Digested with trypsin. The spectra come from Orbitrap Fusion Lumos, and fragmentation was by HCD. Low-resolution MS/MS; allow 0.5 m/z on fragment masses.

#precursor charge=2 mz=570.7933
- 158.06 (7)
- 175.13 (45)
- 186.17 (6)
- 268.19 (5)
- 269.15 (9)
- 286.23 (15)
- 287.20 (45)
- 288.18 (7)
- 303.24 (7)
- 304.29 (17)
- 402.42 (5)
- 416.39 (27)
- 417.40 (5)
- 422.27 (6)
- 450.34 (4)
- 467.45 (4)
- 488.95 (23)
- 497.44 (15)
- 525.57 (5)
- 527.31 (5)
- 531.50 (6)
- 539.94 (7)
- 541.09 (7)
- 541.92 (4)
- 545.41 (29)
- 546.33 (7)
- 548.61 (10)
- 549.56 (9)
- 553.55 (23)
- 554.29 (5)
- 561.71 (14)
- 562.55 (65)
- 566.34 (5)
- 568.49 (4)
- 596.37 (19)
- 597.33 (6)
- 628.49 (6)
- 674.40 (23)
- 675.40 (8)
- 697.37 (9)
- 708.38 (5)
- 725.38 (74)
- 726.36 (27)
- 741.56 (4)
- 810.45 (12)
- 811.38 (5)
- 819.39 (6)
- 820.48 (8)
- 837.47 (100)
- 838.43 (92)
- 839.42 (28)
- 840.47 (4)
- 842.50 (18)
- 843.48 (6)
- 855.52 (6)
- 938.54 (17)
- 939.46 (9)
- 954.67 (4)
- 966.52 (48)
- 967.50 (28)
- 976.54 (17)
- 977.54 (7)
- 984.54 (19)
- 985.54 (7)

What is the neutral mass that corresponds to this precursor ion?
Computed: 1139.572 Da. Method: (m/z − 1.00728) × 2.

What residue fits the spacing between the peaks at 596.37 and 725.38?
That is a gap of 129.01, so it matches glutamate (E) (residue mass 129.04).

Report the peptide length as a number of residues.
Its length is 8 residues.

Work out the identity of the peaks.
837.47: y6+, 725.38: b5+, 966.52: b7+, 287.20: b2-NH3+, 175.13: y1+, 545.41: y4+, 967.50: b7+ isotope, 726.36: b5+ isotope, 416.39: y3+, 674.40: y5+, 596.37: b4+, 304.29: b2+, 976.54: y7-NH3+, 938.54: a7+, 286.23: b2-H2O+ or y2-NH3+, 497.44: y7++, 561.71: precursor-H2O++, 810.45: a6+, 697.37: a5+, 675.40: y5+ isotope, 303.24: y2+, 977.54: y7-NH3+ isotope, 158.06: y1-NH3+, 546.33: y4+ isotope, 597.33: b4+ isotope, 819.39: y6-H2O+, 708.38: b5-NH3+, 527.31: y4-H2O+, 417.40: y3+ isotope, 450.34: b3-NH3+

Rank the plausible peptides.
FRYEEIQR 99%

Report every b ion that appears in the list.
b2, b4, b5 and b7.

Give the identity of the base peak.
Peak at m/z 837.47, assigned y6+: the last 6 residues (YEEIQR), charge 1+.

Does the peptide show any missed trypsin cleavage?
1, on the C-terminal side of R2.